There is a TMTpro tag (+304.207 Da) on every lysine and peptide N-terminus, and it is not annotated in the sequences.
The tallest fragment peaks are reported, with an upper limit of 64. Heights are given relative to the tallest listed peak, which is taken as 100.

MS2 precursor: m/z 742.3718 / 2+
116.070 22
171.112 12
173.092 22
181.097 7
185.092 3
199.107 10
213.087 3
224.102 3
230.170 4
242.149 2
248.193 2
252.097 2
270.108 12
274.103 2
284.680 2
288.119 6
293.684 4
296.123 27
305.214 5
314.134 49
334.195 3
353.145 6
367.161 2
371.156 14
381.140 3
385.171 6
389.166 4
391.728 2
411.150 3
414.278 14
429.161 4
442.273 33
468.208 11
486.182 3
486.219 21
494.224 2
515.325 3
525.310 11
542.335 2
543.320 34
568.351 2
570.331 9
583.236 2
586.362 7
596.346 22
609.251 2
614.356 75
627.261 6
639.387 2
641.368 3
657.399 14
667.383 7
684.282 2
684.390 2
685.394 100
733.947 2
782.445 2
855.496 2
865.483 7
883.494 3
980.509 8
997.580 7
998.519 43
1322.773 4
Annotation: 116.070: y1 +P, 173.092: y2 +G, 288.119: y3 +D, 389.166: y4 +T, 486.219: y5 +P, 442.273: b1 +H, 543.320: b2 +T, 614.356: b3 +A, 685.394: b4 +A, 782.445: b5 +P, 883.494: b6 +T, 998.519: b7 +D, 270.108: y3-H2O, 371.156: y4-H2O, 468.208: y5-H2O, 583.236: y6-H2O, 684.282: y7-H2O, 525.310: b2-H2O, 596.346: b3-H2O, 667.383: b4-H2O, 865.483: b6-H2O, 980.509: b7-H2O, 414.278: a1, 515.325: a2, 586.362: a3, 657.399: a4, 855.496: a6, 171.112: int. PT-CO, 181.097: int. PT-H2O, 185.092: int. DP-CO, 199.107: int. PT, 213.087: int. DP, 274.103: int. TDG, 296.123: int. PTD-H2O, 314.134: int. PTD, 385.171: int. APTD, 429.161: int. DPTD, 627.261: int. PTDPTD, 305.214: cleaved tag
Hits: {"HTAAPTDPTDGP": 0.99}
Mods: only the fixed ones
Molecular formula: C57[13C]7H99N15[15N]2O23
Calculated mass: 1482.7275 Da
Precursor error: +1.0 ppm
Matched intensity: 89%
Bonds covered: 11 of 11
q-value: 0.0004
Protein: Proteolipid protein 2 (Plp2, Q9R1Q7)
Residues: 141-152
Protein's organism: Mus musculus
Neutral mass: 1482.729 Da
Residues whose order the peaks leave open: none

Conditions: Sample organism: Mus musculus. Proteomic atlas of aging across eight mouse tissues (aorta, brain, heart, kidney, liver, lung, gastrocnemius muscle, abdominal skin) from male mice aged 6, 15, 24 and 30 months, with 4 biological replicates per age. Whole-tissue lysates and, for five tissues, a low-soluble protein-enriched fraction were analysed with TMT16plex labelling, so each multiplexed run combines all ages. Experimental condition: strain: C57BL/6J; genotype: wild type; mixed in run: ages 6, 15, 24 and 30 months. The peptides result from digestion with trypsin. Spectra were acquired on Orbitrap Fusion Lumos.